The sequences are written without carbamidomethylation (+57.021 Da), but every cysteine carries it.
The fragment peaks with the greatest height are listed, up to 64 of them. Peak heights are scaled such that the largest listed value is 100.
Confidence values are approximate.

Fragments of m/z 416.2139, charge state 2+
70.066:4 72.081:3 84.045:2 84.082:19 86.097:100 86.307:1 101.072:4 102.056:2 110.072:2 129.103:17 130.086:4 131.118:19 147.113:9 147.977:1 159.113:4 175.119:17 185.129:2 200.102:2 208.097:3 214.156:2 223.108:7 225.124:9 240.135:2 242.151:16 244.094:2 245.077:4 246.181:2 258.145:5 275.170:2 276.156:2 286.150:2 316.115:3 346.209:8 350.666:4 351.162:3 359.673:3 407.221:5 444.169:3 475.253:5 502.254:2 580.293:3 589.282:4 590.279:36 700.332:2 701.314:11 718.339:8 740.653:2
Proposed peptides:
- LQDEAQK | almost certain, 99%
Modified residues: none
Molecular formula: C34H58N10O14
Precursor mass error: -0.2 ppm
Assigned peaks:
84.05: imm. E-H2O
84.08: imm. K-NH3
86.10: imm. L/I
101.07: imm. Q
102.06: imm. E
129.10: y1-H2O
130.09: y1-NH3
147.11: y1
200.10: internal AQ
214.16: a2
225.12: b2-NH3
242.15: b2
244.09: internal QD
245.08: internal DE
258.15: y2-NH3
275.17: y2
316.12: internal DEA
346.21: y3
350.67: y6-H2O++
351.16: y6-NH3++
359.67: y6++
475.25: y4
590.28: y5
700.33: y6-H2O
701.31: y6-NH3
718.34: y6

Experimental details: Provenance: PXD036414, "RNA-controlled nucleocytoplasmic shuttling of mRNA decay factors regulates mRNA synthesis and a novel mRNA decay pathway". The biological material was derived from Saccharomyces cerevisiae. Protein cleavage by trypsin. Setup: Q Exactive, HCD.